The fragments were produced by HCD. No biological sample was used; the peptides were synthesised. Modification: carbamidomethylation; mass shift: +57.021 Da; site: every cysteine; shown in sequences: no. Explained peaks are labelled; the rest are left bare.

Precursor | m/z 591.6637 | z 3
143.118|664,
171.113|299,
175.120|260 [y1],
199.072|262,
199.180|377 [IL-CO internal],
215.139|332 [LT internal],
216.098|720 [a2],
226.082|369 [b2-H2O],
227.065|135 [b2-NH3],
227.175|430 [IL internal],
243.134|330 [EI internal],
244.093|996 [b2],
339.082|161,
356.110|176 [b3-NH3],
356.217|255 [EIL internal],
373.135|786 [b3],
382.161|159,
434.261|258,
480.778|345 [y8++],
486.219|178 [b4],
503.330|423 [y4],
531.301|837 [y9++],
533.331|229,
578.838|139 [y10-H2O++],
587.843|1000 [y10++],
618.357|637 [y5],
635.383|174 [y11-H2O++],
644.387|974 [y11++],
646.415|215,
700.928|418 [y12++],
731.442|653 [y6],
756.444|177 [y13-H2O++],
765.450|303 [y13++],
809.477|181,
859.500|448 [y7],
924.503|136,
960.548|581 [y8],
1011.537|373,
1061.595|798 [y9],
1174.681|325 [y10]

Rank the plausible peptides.
1. NEEILLTTQLDSLKR (almost certain)